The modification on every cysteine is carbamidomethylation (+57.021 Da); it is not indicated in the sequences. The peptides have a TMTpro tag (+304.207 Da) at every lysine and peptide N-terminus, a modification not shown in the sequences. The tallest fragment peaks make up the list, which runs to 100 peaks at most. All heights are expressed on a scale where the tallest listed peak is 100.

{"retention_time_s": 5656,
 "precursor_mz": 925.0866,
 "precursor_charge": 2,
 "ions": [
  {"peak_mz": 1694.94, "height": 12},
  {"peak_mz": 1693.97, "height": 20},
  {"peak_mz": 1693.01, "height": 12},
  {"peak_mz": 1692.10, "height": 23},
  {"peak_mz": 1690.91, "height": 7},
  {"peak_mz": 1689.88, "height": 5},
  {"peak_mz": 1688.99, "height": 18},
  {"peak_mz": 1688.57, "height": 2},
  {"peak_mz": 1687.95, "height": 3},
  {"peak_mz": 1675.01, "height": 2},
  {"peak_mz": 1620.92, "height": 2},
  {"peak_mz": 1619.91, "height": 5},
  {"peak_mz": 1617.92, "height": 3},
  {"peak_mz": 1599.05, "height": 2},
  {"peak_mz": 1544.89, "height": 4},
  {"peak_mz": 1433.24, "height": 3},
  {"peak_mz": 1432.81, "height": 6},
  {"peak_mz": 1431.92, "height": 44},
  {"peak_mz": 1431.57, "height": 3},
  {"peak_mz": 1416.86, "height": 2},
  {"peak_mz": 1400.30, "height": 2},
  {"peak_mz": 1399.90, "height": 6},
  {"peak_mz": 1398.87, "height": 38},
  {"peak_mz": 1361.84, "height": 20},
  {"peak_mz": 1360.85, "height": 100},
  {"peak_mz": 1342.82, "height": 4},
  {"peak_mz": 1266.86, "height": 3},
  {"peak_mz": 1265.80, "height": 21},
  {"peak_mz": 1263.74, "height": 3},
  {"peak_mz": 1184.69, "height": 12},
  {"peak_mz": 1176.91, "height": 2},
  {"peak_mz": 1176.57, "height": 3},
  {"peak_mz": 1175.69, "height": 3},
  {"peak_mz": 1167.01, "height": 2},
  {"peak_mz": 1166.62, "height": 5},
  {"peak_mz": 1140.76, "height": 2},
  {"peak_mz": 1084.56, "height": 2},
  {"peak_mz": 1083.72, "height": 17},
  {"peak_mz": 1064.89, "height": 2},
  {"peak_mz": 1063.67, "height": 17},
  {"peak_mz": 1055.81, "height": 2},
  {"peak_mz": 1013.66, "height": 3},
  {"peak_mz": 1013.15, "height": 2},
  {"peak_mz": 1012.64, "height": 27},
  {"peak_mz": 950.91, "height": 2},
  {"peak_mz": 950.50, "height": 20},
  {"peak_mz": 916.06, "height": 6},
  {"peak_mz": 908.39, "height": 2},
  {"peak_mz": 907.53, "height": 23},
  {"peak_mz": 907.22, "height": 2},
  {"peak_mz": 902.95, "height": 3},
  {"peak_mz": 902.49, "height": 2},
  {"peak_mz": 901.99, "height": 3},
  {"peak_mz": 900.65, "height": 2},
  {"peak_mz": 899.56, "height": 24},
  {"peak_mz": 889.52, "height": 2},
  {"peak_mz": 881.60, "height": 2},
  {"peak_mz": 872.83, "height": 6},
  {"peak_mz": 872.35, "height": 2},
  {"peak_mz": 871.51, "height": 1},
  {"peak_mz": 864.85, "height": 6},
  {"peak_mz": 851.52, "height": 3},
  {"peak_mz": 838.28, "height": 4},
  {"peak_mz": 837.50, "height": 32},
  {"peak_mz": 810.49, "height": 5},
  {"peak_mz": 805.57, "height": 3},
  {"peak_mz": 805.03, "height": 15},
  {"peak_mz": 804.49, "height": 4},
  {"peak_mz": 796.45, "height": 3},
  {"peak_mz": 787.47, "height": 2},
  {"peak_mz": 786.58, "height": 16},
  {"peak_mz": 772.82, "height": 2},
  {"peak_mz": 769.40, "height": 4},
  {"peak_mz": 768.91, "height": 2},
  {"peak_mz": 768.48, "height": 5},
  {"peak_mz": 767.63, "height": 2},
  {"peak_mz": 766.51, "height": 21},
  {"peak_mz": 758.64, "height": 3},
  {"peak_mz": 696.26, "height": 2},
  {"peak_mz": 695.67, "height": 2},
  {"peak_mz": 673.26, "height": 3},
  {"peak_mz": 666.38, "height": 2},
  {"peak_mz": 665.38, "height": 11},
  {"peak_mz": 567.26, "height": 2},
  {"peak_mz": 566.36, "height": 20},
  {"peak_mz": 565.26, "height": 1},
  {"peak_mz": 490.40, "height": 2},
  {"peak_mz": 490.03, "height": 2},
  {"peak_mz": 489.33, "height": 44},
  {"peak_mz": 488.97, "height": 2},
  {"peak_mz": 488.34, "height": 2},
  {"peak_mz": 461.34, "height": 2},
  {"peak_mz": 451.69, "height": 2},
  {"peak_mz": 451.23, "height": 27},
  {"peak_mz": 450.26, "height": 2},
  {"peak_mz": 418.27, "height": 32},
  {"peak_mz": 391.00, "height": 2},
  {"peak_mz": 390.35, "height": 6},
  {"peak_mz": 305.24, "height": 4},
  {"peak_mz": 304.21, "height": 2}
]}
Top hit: LAPSLLIATVDK
Estimated confidence: 99%
Modifications: only the fixed ones | Chemical formula: C73[13C]14H151N15[15N]4O23 | Theoretical neutral mass: 1848.1581 Da | Precursor mass error: +0.3 ppm | Backbone bonds with an ion: 10 of 11 | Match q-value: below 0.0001 | From protein: Superfamily II DNA and RNA helicase (KY5_6042, A0A291QGX1) | Residues: 685-696 | Precursor neutral mass: 1848.159 Da
Assignments: 1360.85 is y10, 1431.92 is y11, 489.33 is b2, 1398.87 is b11, 837.50 is y5, 418.27 is b1, 451.23 is y1, 1012.64 is b7, 899.56 is b6, 766.51 is y4, 1265.80 is b10-H2O, 1361.84 is y10 iso1, 950.50 is y6, 566.36 is y2, 1063.67 is y7, 1083.72 is b8, 786.58 is b5, 1184.69 is b9, 665.38 is y3, 390.35 is a1, 1432.81 is y11 iso1, 1399.90 is b11 iso1, 916.06 is parent-H2O(2+), 768.48 is b5-H2O, 1342.82 is y10-H2O, 758.64 is a5, 1266.86 is b10-H2O iso1, 1263.74 is y9, 1084.56 is b8 iso1, 787.47 is b5 iso1, 567.26 is y2 iso1, 461.34 is a2, 900.65 is b6 iso1, 666.38 is y3 iso1, 767.63 is y4 iso1, 881.60 is b6-H2O

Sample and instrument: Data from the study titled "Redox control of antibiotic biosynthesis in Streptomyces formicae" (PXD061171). The sample material stems from Streptomyces formicae. Conditions of this sample: material: whole-cell biomass; medium: SFM agar; time: 5 days growth. Proteins were cut into peptides with trypsin. MS2 spectra: CID, acquired on Orbitrap Eclipse. Fragment masses are of low resolution, good to about 0.5 m/z.